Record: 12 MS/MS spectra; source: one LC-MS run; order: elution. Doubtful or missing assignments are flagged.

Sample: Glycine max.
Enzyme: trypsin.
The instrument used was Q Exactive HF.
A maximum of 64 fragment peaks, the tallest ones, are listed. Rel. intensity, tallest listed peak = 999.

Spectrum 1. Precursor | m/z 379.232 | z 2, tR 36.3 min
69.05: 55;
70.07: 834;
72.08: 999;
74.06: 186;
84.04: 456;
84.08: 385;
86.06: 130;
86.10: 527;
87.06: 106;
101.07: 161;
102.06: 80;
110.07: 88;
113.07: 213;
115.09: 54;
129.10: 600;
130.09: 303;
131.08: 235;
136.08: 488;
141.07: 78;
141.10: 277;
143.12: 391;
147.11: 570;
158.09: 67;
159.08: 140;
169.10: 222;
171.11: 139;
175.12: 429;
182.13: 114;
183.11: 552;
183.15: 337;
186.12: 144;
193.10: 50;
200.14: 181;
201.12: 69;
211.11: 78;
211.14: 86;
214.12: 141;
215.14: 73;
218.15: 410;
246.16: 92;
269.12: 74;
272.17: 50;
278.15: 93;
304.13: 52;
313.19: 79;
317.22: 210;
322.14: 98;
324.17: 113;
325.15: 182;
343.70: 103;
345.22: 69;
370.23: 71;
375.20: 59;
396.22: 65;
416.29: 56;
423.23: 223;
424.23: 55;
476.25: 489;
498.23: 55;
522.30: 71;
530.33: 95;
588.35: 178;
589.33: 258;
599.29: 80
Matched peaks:
y1: 147.11
y2: 218.15
y3: 317.22
y4: 416.29
y5: 530.33
y1-H2O: 129.10
y1-NH3: 130.09
y2-NH3: 201.12
b2-NH3: 211.11
b3-H2O: 324.17
b3-NH3: 325.15
b4-H2O: 423.23
b5-H2O: 522.30
a1: 101.07
a2: 200.14
precursor-H2O^2: 370.23
internal VNV: 313.19
imm. V: 72.08
imm. Q-NH3: 84.04
imm. K-NH3: 84.08
imm. N: 87.06
Candidate: QVNVVAK
Match confidence: very high
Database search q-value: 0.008 | Protein match: UspA domain-containing protein (LOC100499728, C6SVX3) | Species: Glycine max

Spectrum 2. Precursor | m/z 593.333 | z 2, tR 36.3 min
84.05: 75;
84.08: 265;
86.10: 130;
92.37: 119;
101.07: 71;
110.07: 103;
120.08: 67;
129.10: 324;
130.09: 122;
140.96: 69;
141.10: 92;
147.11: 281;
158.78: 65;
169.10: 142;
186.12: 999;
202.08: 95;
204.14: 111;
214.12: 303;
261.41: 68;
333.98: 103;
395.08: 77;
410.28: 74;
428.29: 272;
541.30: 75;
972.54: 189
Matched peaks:
y1: 147.11
y4: 428.29
y9: 972.54
b2: 214.12
y1-H2O: 129.10
y1-NH3: 130.09
y4-H2O: 410.28
a2: 186.12
internal PA-CO: 141.10
internal PA: 169.10
internal NS: 202.08
imm. Q-NH3: 84.05
imm. K-NH3: 84.08
imm. L/I: 86.10
imm. Q: 101.07
Candidate: NVNSSQKPALK
Match confidence: high
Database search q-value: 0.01

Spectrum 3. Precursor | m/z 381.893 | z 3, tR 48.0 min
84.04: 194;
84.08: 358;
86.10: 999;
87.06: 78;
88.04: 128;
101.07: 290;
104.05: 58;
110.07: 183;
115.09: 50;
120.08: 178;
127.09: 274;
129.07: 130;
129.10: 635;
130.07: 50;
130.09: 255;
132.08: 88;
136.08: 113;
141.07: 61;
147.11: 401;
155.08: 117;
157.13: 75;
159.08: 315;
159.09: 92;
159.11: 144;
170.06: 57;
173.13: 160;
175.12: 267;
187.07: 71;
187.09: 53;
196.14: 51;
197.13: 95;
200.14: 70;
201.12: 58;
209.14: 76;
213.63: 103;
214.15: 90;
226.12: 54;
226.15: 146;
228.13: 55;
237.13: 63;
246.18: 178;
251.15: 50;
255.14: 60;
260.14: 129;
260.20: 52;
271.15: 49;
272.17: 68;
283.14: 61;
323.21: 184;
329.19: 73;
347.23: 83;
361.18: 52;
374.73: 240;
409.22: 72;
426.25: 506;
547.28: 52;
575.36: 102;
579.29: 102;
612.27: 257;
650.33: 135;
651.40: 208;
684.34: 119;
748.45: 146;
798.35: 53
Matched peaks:
y1: 175.12
y2: 272.17
y3: 329.19
y4: 426.25
y4^2: 213.63
y6: 651.40
y7: 748.45
y7^2: 374.73
b2: 155.08
b3: 283.14
y4-NH3: 409.22
a2: 127.09
a3: 255.14
internal PPK: 323.21
imm. Q-NH3: 84.04
imm. K-NH3: 84.08
imm. L/I: 86.10
imm. Q: 101.07
Candidate: GPQLPPKPGPR
Match confidence: very high
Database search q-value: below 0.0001

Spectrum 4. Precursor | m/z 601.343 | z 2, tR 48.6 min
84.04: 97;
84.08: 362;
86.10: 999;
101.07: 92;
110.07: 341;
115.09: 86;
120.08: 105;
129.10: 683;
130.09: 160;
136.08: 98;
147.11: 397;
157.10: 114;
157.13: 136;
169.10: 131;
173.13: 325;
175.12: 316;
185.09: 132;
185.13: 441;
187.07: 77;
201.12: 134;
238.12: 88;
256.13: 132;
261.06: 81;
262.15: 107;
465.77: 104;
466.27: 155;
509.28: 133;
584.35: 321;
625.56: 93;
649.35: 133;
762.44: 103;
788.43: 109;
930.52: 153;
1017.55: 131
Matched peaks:
y1: 147.11
y6: 649.35
y7: 762.44
y9: 930.52
y9^2: 465.77
y10: 1017.55
y10^2: 509.28
b2: 185.13
y1-H2O: 129.10
y1-NH3: 130.09
a2: 157.13
internal SP-CO: 157.10
internal PA: 169.10
internal IS-CO: 173.13
internal SP: 185.09
internal IS: 201.12
internal ASP-H2O: 238.12
internal ASP: 256.13
imm. E-H2O: 84.04
imm. K-NH3: 84.08
imm. L/I: 86.10
Candidate: IASPAISEASKK
Match confidence: high
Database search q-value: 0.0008

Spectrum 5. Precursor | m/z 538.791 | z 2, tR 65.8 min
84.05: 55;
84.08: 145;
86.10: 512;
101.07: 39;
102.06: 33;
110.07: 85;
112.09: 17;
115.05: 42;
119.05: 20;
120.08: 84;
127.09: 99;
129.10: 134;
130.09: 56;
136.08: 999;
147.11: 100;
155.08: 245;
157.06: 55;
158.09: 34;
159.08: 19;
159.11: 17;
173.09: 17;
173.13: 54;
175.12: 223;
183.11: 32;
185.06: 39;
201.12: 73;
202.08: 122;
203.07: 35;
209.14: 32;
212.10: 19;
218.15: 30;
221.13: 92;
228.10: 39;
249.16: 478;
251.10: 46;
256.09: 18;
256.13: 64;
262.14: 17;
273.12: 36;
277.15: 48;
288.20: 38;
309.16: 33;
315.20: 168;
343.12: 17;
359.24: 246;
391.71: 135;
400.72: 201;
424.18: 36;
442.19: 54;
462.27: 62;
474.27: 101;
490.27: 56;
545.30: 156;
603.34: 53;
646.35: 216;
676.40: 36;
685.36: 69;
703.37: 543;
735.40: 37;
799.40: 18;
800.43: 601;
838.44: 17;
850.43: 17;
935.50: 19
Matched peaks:
y1: 175.12
y2: 288.20
y3: 359.24
y4: 474.27
y5: 545.30
y6: 646.35
y7: 703.37
y8: 800.43
y8^2: 400.72
b2: 277.15
y1-NH3: 158.09
y7-H2O: 685.36
y8-H2O^2: 391.71
a2: 249.16
internal PG-CO: 127.09
internal PG: 155.08
internal GT: 159.08
internal TA: 173.09
internal PGT: 256.13
internal PGTAD: 442.19
imm. L/I: 86.10
imm. R-NH3: 112.09
imm. Y: 136.08
Candidate: LYPGTADALR
Match confidence: very high
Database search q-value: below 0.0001

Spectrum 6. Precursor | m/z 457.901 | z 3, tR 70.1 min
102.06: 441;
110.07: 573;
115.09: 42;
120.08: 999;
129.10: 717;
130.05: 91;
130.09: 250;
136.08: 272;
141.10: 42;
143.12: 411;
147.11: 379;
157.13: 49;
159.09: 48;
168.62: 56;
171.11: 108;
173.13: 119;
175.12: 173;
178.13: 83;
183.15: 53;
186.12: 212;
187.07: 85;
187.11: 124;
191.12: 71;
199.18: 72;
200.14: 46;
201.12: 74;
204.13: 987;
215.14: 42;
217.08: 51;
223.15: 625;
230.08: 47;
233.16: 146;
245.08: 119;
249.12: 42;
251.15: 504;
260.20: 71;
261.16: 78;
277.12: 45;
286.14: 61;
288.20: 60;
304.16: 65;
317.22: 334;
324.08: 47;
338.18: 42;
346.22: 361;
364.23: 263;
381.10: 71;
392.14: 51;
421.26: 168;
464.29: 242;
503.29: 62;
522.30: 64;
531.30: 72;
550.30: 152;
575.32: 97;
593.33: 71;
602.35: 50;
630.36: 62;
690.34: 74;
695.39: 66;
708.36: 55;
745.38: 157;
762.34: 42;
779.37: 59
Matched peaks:
y1: 147.11
y2: 204.13
y3: 317.22
y4: 464.29
y5: 593.33
y6: 708.36
b2: 251.15
b3: 364.23
b4: 421.26
b5: 550.30
b7: 779.37
y1-H2O: 129.10
y1-NH3: 130.09
y2-H2O: 186.12
y2-NH3: 187.11
y5-H2O: 575.32
y6-H2O: 690.34
b3-H2O: 346.22
b7-NH3: 762.34
a2: 223.15
a5: 522.30
internal IG-CO: 143.12
internal IG: 171.11
internal GE: 187.07
internal DE-CO: 217.08
internal ND: 230.08
internal DE: 245.08
internal EF-CO: 249.12
internal EF: 277.12
internal DEF: 392.14
imm. E: 102.06
imm. H: 110.07
imm. F: 120.08
Candidate: HIIGENDEFIGK
Match confidence: low
Close rivals: HIIGENDEFLGK (low)
Leucine and isoleucine cannot be told apart here.

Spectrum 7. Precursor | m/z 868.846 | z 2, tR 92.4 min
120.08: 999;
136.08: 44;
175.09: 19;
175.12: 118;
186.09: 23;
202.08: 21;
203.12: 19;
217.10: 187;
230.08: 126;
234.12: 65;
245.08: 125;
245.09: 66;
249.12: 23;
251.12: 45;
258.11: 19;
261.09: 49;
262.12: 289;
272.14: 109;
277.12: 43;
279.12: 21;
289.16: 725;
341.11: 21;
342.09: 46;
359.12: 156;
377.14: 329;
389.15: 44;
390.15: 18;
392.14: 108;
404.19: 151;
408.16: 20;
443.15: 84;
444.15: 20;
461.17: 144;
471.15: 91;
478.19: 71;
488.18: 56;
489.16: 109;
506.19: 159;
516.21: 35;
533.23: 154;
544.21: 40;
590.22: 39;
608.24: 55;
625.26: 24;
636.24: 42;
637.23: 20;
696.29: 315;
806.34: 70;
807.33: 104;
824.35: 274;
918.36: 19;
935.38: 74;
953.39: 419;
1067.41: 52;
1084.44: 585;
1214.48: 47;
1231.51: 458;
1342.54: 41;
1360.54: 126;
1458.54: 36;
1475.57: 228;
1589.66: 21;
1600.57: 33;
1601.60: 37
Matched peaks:
y1: 175.12
y2: 289.16
y3: 404.19
y4: 533.23
y5: 696.29
y6: 824.35
y7: 953.39
y8: 1084.44
y9: 1231.51
y10: 1360.54
y11: 1475.57
b2: 262.12
b3: 377.14
b4: 506.19
y2-NH3: 272.14
y6-H2O: 806.34
y6-NH3: 807.33
y7-H2O: 935.38
y8-NH3: 1067.41
y9-NH3: 1214.48
y10-H2O: 1342.54
y11-NH3: 1458.54
b2-NH3: 245.09
b4-H2O: 488.18
b4-NH3: 489.16
a2: 234.12
a4: 478.19
internal ND-CO: 202.08
internal ND: 230.08
internal DE: 245.08
internal EF-CO: 249.12
internal FM-CO: 251.12
internal EQ: 258.11
internal ME: 261.09
internal EF: 277.12
internal FM: 279.12
internal NDE-H2O: 341.11
internal NDE: 359.12
internal MEQ: 389.15
internal EFM-H2O: 390.15
internal DEF: 392.14
internal EFM: 408.16
imm. F: 120.08
imm. Y: 136.08
Candidate: FNDEFMEQYEDNR
Match confidence: very high
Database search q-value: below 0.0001

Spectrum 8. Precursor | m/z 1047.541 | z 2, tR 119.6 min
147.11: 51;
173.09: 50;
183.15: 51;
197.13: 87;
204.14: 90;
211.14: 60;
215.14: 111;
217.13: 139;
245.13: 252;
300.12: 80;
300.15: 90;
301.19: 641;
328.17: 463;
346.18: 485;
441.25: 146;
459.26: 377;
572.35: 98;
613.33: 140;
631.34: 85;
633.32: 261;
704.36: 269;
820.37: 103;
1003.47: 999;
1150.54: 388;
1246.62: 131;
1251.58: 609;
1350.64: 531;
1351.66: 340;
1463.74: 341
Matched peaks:
y1: 147.11
y6: 633.32
y7: 704.36
y10: 1003.47
y11: 1150.54
y12: 1251.58
y13: 1350.64
y14: 1463.74
b2: 173.09
b6: 631.34
b6-H2O: 613.33
internal TL-H2O: 197.13
internal TL: 215.14
internal PF-CO: 217.13
internal PF: 245.13
internal PSD: 300.12
internal TPF-H2O: 328.17
internal TPF: 346.18
internal PFTL: 459.26
internal PFTLI: 572.35
Candidate: ATPFTLIVTFPSDATQGEAK
Match confidence: high
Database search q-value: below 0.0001 | Protein match: alpha-D-xyloside xylohydrolase (LOC100808526, I1J6K4) | Species: Glycine max

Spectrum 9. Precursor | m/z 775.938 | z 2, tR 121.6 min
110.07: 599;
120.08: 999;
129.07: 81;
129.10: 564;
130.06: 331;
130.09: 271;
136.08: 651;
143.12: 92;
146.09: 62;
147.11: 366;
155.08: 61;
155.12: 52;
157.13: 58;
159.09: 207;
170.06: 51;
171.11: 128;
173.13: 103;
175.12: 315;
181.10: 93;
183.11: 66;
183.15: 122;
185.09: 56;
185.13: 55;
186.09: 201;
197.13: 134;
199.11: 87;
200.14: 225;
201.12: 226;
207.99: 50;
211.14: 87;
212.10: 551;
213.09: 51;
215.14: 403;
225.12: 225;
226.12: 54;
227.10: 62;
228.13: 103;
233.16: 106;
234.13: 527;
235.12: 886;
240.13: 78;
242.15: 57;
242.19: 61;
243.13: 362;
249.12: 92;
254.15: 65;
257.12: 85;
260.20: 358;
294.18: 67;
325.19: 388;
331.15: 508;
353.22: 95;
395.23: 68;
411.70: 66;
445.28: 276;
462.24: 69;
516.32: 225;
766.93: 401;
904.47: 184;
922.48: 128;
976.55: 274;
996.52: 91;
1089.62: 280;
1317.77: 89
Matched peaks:
y1: 147.11
y2: 260.20
y4: 445.28
y5: 516.32
y9: 976.55
y10: 1089.62
b2: 235.12
b4: 462.24
b8: 922.48
y1-H2O: 129.10
y1-NH3: 130.09
y2-H2O: 242.19
b3-H2O: 331.15
b8-H2O: 904.47
precursor-H2O^2: 766.93
internal AG: 129.07
internal IA-CO: 157.13
internal IA: 185.13
internal GQ: 186.09
internal NI-CO: 200.14
internal PN: 212.10
internal NI: 228.13
internal QL: 242.15
internal AGQ: 257.12
internal PNI: 325.19
imm. H: 110.07
imm. F: 120.08
Candidate: HPNIIAEFIAGQLK
Match confidence: very high
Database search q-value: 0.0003

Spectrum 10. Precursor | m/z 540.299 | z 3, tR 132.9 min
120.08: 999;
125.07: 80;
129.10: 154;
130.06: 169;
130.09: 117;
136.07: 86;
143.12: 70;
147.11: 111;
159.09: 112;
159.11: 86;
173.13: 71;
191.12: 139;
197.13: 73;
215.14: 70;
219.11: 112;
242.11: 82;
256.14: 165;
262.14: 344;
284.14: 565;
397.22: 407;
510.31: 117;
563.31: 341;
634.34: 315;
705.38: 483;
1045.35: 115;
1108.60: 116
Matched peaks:
y1: 147.11
y2: 262.14
y5: 563.31
y6: 634.34
y7: 705.38
b2: 219.11
y1-H2O: 129.10
y1-NH3: 130.09
a2: 191.12
internal TI-H2O: 197.13
internal TI: 215.14
internal PW-CO: 256.14
internal PW: 284.14
internal PWL: 397.22
internal PWLL: 510.31
imm. F: 120.08
imm. W: 159.09
Candidate: FAPWLLSVAASTIDK
Match confidence: high
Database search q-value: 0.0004 | Protein match: Cucumisin (LOC100793805, K7M592) | Species: Glycine max

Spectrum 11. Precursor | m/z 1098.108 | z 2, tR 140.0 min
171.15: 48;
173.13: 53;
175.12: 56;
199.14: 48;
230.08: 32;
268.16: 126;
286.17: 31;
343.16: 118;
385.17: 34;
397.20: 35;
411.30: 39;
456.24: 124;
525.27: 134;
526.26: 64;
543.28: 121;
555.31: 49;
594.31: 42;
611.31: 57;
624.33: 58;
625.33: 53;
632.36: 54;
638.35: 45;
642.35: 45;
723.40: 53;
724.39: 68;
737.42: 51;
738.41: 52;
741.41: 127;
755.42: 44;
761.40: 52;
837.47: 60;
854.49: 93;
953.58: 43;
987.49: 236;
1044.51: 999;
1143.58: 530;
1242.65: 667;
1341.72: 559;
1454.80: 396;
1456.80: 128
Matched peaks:
y1: 175.12
y5: 632.36
y6: 761.40
y8: 987.49
y9: 1044.51
y10: 1143.58
y11: 1242.65
y12: 1341.72
y13: 1454.80
b2: 199.14
b3: 286.17
b7: 741.41
b8: 854.49
b9: 953.58
b3-H2O: 268.16
b6-NH3: 611.31
b7-H2O: 723.40
b7-NH3: 724.39
b8-NH3: 837.47
a2: 171.15
internal DN: 230.08
internal IDN: 343.16
internal LVVV: 411.30
internal IDNL: 456.24
Candidate: VVSIDNLLVVVGPEEALLC(+57.02)R
Match confidence: very high
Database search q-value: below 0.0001 | Protein match: Cysteine proteinase (LOC100811719, C6TKC0) | Species: Glycine max

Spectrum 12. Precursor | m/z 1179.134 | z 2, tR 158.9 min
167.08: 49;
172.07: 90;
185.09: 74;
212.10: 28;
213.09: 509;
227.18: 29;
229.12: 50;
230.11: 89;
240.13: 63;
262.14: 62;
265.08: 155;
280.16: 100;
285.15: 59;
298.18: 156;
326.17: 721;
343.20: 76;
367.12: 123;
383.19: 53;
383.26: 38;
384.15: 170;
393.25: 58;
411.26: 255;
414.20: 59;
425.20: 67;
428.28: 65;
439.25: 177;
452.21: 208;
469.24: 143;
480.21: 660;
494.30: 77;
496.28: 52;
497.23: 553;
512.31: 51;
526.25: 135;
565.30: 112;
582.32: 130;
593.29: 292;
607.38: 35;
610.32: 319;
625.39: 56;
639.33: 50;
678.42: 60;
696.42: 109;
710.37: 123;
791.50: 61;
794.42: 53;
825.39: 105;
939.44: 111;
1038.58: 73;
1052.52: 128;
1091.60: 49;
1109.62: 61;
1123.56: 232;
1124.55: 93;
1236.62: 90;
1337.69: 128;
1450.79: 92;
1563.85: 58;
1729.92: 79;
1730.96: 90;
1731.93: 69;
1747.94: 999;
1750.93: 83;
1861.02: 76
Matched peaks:
y2: 262.14
y3: 425.20
y4: 526.25
y5: 639.33
y6: 710.37
y7: 825.39
y8: 939.44
y9: 1052.52
y10: 1123.56
y12: 1337.69
y13: 1450.79
y14: 1563.85
y16: 1747.94
y17: 1861.02
b2: 172.07
b4: 384.15
b5: 497.23
b6: 610.32
y16-H2O: 1729.92
b4-NH3: 367.12
b5-NH3: 480.21
b6-NH3: 593.29
a5: 469.24
a6: 582.32
internal PS-H2O: 167.08
internal PS: 185.09
internal NP: 212.10
internal PD: 213.09
internal LI: 227.18
internal DL: 229.12
internal IPS-H2O: 280.16
internal IPS: 298.18
internal PDL: 326.17
internal LIPS: 411.26
internal ALND: 414.20
internal PDLI: 439.25
internal PSLLTL: 625.39
Candidate: GNPDLIPSLLTLALNDALTYDK
Match confidence: very high
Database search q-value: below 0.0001